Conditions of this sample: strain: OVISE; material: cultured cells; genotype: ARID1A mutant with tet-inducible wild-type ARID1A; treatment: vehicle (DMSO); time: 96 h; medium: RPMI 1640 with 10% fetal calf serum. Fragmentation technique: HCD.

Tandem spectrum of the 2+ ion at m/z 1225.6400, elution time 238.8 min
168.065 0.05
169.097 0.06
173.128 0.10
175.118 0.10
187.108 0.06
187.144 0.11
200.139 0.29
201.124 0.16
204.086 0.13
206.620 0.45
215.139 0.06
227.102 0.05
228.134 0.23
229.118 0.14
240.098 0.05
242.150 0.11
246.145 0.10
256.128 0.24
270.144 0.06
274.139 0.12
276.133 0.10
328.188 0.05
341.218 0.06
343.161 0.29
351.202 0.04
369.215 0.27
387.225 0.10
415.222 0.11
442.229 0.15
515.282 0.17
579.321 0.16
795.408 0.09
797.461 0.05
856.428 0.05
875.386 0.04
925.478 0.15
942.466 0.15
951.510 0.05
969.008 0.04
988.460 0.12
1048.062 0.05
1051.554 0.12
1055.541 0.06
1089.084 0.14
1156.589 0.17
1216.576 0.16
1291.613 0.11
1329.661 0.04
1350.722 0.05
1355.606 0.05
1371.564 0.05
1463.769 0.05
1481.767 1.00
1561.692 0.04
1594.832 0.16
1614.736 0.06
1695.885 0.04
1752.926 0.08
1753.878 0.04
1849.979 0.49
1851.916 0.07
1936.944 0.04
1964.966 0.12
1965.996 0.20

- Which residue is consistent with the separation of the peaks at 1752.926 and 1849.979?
  The gap amounts to 97.053; the matching residue is proline (P) at residue mass 97.053.

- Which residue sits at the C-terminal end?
  That is arginine (R).

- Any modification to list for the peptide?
  No reportable modification.

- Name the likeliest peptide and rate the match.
  SVSLVDPGTLPEVTLFTDTVGFR
Conf.: very strong, 99%

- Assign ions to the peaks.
  175.118 (y1+) | 579.321 (y5+) | 795.408 (y7+) | 942.466 (y8+) | 1055.541 (y9+) | 1156.589 (y10+) | 1481.767 (y13+) | 1594.832 (y14+) | 1695.885 (y15+) | 1752.926 (y16+) | 1849.979 (y17+) | 925.478 (y17++) | 1964.966 (y18+) | 1089.084 (y20++) | 187.108 (b2+) | 274.139 (b3+) | 387.225 (b4+) | 856.428 (b9+) | 1463.769 (y13-H2O+) | 169.097 (b2-H2O+) | 256.128 (b3-H2O+) | 369.215 (b4-H2O+) | 951.510 (b10-H2O+) | 246.145 (a3+) | 173.128 (int(SL-CO)) | 187.144 (int(TL-CO)) | 201.124 (int(SL)) | 215.139 (int(TL)) | 227.102 (int(PE)) | 229.118 (int(EV)) | 328.188 (int(LVD))

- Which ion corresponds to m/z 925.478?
  mz=925.478; ion=y17++; description=the last 17 residues (PGTLPEVTLFTDTVGFR), charge 2+